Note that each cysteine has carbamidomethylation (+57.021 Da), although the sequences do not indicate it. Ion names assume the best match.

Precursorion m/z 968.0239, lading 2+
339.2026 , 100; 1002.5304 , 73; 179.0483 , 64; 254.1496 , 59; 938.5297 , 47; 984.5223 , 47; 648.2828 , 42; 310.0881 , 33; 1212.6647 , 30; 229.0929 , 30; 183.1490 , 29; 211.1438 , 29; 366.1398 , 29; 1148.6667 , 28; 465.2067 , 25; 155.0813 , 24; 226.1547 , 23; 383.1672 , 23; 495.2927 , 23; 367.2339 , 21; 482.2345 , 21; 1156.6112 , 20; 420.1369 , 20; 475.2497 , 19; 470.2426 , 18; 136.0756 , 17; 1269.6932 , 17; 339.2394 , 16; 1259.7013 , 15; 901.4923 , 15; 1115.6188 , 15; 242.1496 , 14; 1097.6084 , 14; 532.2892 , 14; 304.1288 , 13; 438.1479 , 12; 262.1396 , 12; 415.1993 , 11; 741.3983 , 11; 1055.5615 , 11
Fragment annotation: {"y2 +DK": 262.1396, "y4 +NV": 475.2497, "y9": 1002.5304, "y10 +I": 1115.6188, "y11 +P": 1212.6647, "b2 +NN": 229.0929, "b4 +PG": 383.1672, "b5 +V": 482.2345, "y9-CH4SO": 938.5297, "y9-H2O": 984.5223, "y10-H2O": 1097.6084, "y11-CH4SO": 1148.6667, "b4-NH3": 366.1398, "b5-NH3": 465.2067, "PGV internal": 254.1496, "IQP internal": 339.2026, "PGVI internal": 367.2339, "IPGM[Oxidation] internal": 415.1993, "PGVIQ internal": 495.2927}
Possible sequences:
- NNPGVIQPIPGM[Oxidation]LINVDK: strong
Intensity explained: 58%
Cleavages seen: 8 of 17
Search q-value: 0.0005

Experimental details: Species listed for the study: Spodoptera frugiperda and Trichoplusia ni. Experimental condition: strain: Sf21; material: cells; extract: tryptic peptides, high pH reversed-phase prefractionated; method: MaxQuant Andromeda peak list, HCD FTMS. For digestion, trypsin was used. Multiply charged fragments may be listed at their singly charged m/z, since the data were charge-deconvoluted.